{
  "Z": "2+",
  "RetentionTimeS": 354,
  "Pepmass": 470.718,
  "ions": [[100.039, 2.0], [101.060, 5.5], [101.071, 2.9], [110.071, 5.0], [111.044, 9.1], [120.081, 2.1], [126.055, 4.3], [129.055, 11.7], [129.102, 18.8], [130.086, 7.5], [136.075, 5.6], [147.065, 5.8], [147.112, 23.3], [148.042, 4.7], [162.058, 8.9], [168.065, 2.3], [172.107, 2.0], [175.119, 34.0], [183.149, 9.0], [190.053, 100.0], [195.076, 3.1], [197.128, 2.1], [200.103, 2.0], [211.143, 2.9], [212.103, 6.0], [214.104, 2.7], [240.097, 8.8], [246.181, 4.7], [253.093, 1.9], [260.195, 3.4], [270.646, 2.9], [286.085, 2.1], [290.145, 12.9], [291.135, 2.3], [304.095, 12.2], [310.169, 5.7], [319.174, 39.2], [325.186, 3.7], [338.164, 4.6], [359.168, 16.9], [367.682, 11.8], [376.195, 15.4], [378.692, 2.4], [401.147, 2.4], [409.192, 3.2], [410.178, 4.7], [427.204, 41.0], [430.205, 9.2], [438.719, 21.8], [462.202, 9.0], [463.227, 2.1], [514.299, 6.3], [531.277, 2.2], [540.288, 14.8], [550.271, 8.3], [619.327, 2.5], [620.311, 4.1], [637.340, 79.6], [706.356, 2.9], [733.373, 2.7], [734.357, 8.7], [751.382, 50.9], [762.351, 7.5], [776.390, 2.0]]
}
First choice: (ac)-M(ox)NPIHDR, 99%
Share of listed intensity explained: 74%
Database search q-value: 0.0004
Protein: Myosin-2 heavy chain (mhcA, P08799)
Position in protein: 1-7
Protein's organism: Dictyostelium discoideum
Residues whose order the peaks leave open: none
Peak labels: immonium H 110.071; a1 162.058; y1 175.119; internal PI-CO 183.149; b1 190.053; internal PI 211.143; internal NP 212.103; b2-CH4SO 240.097; internal HD 253.093; y4++ 270.646; b2-H2O 286.085; y2 290.145; b2 304.095; y5-H2O++ 310.169; y5++ 319.174; internal NPI 325.186; y6-NH3++ 367.682; y6++ 376.195; b3 401.147; y3-H2O 409.192; y3-NH3 410.178; y3 427.204; precursor-CH4SO++ 438.719; precursor-NH3++ 462.202; internal PIHD 463.227; y4 540.288; y5-H2O 619.327; y5-NH3 620.311; y5 637.340; y6-H2O 733.373; y6-NH3 734.357; y6 751.382

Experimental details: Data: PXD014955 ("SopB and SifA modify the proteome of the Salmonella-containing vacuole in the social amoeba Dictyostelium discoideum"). The study covers Dictyostelium discoideum and Salmonella enterica subsp. enterica serovar Typhimurium str. 14028S. Conditions of this sample: fraction: gel slice 3. Proteins were subjected to digestion with trypsin. Measured on Q Exactive (HCD).